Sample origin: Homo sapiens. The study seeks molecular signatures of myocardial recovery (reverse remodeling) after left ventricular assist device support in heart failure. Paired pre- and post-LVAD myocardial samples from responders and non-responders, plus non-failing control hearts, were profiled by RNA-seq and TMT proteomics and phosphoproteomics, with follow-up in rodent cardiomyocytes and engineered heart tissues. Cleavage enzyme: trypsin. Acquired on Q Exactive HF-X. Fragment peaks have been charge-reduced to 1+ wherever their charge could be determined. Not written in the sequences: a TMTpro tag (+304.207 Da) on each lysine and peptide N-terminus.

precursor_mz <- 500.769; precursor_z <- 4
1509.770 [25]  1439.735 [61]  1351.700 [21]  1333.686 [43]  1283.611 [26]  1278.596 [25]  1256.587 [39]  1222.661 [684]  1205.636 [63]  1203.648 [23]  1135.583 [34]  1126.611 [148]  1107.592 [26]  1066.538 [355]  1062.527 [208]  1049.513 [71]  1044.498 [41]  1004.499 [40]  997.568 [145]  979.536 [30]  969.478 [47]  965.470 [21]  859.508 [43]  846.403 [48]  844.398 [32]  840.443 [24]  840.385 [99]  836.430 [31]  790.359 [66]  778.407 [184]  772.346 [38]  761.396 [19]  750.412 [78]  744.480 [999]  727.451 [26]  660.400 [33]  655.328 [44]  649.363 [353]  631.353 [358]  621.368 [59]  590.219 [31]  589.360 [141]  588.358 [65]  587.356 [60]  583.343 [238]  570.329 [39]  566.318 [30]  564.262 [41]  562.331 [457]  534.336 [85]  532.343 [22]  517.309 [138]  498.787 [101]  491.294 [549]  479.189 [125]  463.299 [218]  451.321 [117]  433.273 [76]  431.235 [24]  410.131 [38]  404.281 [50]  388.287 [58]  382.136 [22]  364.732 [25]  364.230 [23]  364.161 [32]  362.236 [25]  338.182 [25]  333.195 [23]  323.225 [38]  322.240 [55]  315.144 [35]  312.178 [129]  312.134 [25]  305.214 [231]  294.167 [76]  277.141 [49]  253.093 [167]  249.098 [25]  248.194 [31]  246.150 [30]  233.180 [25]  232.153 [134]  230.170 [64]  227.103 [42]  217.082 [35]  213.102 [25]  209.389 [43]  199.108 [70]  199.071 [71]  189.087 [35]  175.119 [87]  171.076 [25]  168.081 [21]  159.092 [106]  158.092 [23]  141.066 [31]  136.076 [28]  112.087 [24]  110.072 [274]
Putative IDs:
  WASEPEHDHRK, 99%
Modifications: only the fixed ones; Formula: C76[13C]14H136N22[15N]4O25; Monoisotopic mass: 1999.0521 Da; Bonds covered: 8 of 10; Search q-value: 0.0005; Source protein: Cytochrome c1, heme protein, mitochondrial (CYC1, P08574); Position in protein: 276-286; Species: Homo sapiens; Precursor neutral mass: 1999.047 Da
Ion assignments: {"744.480": "y3", "1222.661": "y7", "491.294": "b1", "562.331": "b2", "631.353": "b3-H2O", "649.363": "b3", "110.072": "immonium H", "305.214": "intact tag", "463.299": "a1", "778.407": "b4", "253.093": "internal HD", "479.189": "internal PEHD", "451.321": "y1", "159.092": "immonium W", "498.787": "y5^2", "534.336": "a2", "750.412": "a4", "294.167": "internal HR", "199.071": "internal SE-H2O", "199.108": "internal EP-CO", "1205.636": "y7-NH3", "621.368": "a3", "859.508": "y4", "1333.686": "y8-H2O", "227.103": "internal EP", "1004.499": "b6", "1256.587": "b8", "772.346": "internal PEHDHR", "189.087": "internal SE-CO", "217.082": "internal SE", "364.161": "internal PEH", "979.536": "y5-NH3", "727.451": "y3-NH3", "1107.592": "y6-H2O", "1509.770": "y10", "112.087": "immonium R-NH3", "364.230": "y3-NH3^2", "382.136": "internal EHD", "1351.700": "y8"}